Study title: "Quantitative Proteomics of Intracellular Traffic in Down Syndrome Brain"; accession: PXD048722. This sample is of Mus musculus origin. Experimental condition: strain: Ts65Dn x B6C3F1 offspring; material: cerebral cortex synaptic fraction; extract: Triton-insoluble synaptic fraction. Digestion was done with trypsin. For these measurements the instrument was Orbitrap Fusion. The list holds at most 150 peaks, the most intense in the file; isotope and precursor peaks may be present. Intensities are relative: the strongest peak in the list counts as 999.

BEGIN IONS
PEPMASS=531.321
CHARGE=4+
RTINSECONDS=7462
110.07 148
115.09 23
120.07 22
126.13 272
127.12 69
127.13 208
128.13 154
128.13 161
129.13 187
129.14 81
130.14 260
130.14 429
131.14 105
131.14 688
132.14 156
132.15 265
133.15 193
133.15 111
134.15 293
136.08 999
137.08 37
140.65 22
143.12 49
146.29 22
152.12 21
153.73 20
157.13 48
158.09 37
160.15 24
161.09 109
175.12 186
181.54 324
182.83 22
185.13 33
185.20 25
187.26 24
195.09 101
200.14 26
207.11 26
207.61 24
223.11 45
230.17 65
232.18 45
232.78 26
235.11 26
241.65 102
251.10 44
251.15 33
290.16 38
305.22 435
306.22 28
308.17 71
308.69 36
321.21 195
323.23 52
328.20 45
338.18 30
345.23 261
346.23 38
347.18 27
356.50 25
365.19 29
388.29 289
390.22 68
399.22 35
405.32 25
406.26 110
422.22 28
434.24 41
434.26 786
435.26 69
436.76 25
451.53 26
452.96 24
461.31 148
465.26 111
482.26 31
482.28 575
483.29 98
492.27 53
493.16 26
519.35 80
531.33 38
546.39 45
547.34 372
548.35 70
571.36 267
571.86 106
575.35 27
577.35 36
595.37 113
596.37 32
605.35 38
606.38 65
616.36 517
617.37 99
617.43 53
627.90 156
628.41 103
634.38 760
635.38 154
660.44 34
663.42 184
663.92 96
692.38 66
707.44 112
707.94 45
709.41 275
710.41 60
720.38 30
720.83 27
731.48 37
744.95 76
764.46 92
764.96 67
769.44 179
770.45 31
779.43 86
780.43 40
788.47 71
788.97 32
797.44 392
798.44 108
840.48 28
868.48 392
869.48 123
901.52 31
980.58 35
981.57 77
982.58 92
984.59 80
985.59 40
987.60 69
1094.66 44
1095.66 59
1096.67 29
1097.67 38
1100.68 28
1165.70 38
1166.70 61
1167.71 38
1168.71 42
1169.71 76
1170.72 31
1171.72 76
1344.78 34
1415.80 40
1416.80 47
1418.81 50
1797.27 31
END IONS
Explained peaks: 175.12 y1 +R, 345.23 y3 +GI, 482.28 y4 +H, 241.65 y4²⁺, 595.37 y5 +I, 709.41 y6 +N, 571.36 y7²⁺ +K[+304.2071], 627.90 y8²⁺ +I, 663.42 y9²⁺ +A, 744.95 y10²⁺ +Y, 788.47 y11²⁺ +S, 434.26 b1 +[+304.2071]-E, 547.34 b2 +I, 634.38 b3 +S, 797.44 b4 +Y, 868.48 b5 +A, 707.44 b7²⁺ +IK[+304.2071], 764.46 b8²⁺ +N, 158.09 y1-NH3, 328.20 y3-NH3, 465.26 y4-NH3, 692.38 y6-NH3, 616.36 b3-H2O, 779.43 b4-H2O, 406.26 a1, 519.35 a2, 606.38 a3, 769.44 a4, 840.48 a5, 157.13 int AI-CO, 185.13 int AI, 195.09 int HG, 207.11 int YA-CO, 223.11 int SY-CO, 235.11 int YA, 251.10 int SY, 251.15 int IH, 308.17 int IHG, 365.19 int NIH, 422.22 int NIHG, 546.39 int IK[+304.2071], 617.43 int AIK[+304.2071], 660.44 int IK[+304.2071]N, 731.48 int AIK[+304.2071]N, 110.07 H immonium, 136.08 Y immonium, 305.22 tag ion, 126.13 tag reporter, 127.12 tag reporter, 127.13 tag reporter, 128.13 tag reporter, 128.13 tag reporter, 129.13 tag reporter, 129.14 tag reporter, 130.14 tag reporter, 130.14 tag reporter, 131.14 tag reporter, 131.14 tag reporter, 132.14 tag reporter, 132.15 tag reporter, 133.15 tag reporter, 133.15 tag reporter, 134.15 tag reporter, 137.08 Y immonium iso1, 306.22 tag ion iso1, 346.23 y3 iso1, 435.26 b1 iso1, 483.29 y4 iso1, 548.35 b2 iso1, 571.86 y7²⁺ iso1, 596.37 y5 iso1, 617.37 b3-H2O iso1, 628.41 y8²⁺ iso1, 635.38 b3 iso1, 663.92 y9²⁺ iso1, 707.94 b7²⁺ iso1, 710.41 y6 iso1, 764.96 b8²⁺ iso1, 770.45 a4 iso1, 780.43 b4-H2O iso1, 788.97 y11²⁺ iso1, 798.44 b4 iso1, 869.48 b5 iso1
Match: [+304.2071]-EISYAIK[+304.2071]NIHGIR 0.99
Modified residues: a TMTpro tag on the N-terminus and a TMTpro tag on K7 | Calculated mass: 2121.2556 Da | Matched intensity: 80% | Bonds covered: 11 of 12 | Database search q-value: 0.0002 | Neutral mass: 2121.255 Da